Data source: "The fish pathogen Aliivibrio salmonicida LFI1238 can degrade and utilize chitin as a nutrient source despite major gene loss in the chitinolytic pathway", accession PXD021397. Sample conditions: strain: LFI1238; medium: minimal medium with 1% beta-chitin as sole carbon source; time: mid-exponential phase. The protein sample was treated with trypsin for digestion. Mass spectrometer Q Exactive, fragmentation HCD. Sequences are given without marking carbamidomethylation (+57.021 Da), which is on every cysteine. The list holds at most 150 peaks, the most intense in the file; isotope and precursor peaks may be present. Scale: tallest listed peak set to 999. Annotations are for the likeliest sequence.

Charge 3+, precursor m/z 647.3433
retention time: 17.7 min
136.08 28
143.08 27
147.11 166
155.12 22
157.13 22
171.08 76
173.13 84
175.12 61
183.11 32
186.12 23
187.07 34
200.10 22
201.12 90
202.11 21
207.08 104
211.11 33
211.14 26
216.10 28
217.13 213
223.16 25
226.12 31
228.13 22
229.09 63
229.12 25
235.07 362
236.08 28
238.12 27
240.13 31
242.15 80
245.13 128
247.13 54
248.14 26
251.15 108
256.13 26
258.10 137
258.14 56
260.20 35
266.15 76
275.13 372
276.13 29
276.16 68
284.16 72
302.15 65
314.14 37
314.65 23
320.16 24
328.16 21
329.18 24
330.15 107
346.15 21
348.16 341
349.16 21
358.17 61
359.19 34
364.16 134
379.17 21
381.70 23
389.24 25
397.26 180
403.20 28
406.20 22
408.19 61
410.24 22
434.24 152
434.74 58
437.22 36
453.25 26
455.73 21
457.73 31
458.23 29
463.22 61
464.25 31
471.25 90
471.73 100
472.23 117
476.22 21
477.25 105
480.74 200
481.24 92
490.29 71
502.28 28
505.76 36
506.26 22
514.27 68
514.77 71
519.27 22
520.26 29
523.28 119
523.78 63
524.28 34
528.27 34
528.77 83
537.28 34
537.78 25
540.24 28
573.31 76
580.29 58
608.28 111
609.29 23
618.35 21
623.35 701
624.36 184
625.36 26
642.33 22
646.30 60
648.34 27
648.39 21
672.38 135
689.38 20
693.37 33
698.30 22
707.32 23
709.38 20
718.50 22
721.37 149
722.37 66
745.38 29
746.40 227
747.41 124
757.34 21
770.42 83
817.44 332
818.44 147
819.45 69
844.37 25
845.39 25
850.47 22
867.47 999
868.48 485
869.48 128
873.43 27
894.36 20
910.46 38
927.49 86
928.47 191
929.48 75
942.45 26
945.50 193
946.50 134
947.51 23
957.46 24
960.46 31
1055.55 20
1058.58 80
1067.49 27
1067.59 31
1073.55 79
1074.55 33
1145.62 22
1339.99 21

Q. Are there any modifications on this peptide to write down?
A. No reportable modification.

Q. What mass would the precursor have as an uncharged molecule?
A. From (m/z − 1.00728) × 3 we get 1939.008 Da.

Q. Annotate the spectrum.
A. y1 +K at 147.11; y2 +L at 260.20; y3 +H at 397.26; y5 +PE at 623.35; y6 +F at 770.42; y7 +P at 867.47; y7++ at 434.24; y9 +SI at 1067.59; b2 +HH at 275.13; b7 at 745.38; b8 +Q at 873.43; b8++ at 437.22; b9 +S at 960.46; b9++ at 480.74; b10 +I at 1073.55; b10++ at 537.28; b3-H2O at 314.14; b6-H2O++ at 314.65; b9-H2O at 942.45; b9-H2O++ at 471.73; b10-H2O at 1055.55; b10-H2O++ at 528.27; a2 at 247.13; internal QSI at 329.18; internal PEH-H2O at 346.15; internal PEH at 364.16; internal PEHL at 477.25; internal PFPEH at 608.28; internal PFPEHL at 721.37; b2 13C at 276.13; y7++ 13C at 434.74; b9-H2O++ 13C at 472.23; b9++ 13C at 481.24; b10++ 13C at 537.78; internal PFPEH 13C at 609.29; y5 13C at 624.36; y5 13C2 at 625.36; internal PFPEHL 13C at 722.37; y7 13C at 868.48; y7 13C2 at 869.48; b10 13C at 1074.55

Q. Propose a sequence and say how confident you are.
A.
1. HHGKGEVQSIPFPEHLK - 99%
Probably co-isolated: M[Oxidation]SIQAGAQTLEK, 2+, precursor 646.83. Ions: b2 at 235.07; y2 at 276.16; b3 at 348.16; y3 at 389.24; b4 at 476.22; y4 at 490.29; y5 at 618.35; y6 at 689.38; y7 at 746.40; y8 at 817.44; y9 at 945.50; y10 at 1058.58; y11 at 1145.62